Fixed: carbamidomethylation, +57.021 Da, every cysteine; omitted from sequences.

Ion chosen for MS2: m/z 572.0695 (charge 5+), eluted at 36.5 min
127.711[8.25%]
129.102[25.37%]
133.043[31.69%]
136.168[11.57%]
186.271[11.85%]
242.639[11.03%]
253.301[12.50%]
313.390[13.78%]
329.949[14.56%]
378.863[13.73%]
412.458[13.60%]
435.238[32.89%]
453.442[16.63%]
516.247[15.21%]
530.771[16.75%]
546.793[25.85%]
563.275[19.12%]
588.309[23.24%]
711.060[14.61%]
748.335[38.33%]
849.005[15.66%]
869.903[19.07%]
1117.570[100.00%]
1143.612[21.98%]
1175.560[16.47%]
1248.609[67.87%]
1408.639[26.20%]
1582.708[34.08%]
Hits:
- IKDAMICAGASGVSSCMGDSGGPLVCKK, probability 90%
Modified residues: only the fixed ones; Monoisotopic mass: 2855.3108 Da; Intensity explained: 63%; Backbone bonds with an ion: 10 of 27; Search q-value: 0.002; Observed mass: 2855.311 Da; Residues whose order the peaks leave open: I1-A10, D19-V25, C26-K28
Interpreted peaks:
127.711[8.25%] (?)
129.102[25.37%] (y1-H2O)
133.043[31.69%] (immonium C(cam))
136.168[11.57%] (?)
186.271[11.85%] (?)
242.639[11.03%] (?)
253.301[12.50%] (?)
313.390[13.78%] (?)
329.949[14.56%] (?)
378.863[13.73%] (?)
412.458[13.60%] (?)
435.238[32.89%] (y3)
453.442[16.63%] (?)
516.247[15.21%] (b10++)
530.771[16.75%] (y10++)
546.793[25.85%] (?)
563.275[19.12%] (?)
588.309[23.24%] (?)
711.060[14.61%] (?)
748.335[38.33%] (y14++)
849.005[15.66%] (?)
869.903[19.07%] (y17++)
1117.570[100.00%] (y11)
1143.612[21.98%] (?)
1175.560[16.47%] (b12)
1248.609[67.87%] (y12)
1408.639[26.20%] (y13)
1582.708[34.08%] (y15)

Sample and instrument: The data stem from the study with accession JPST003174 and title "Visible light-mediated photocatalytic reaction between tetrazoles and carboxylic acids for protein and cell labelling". Protease used: trypsin. Acquired with HCD fragmentation.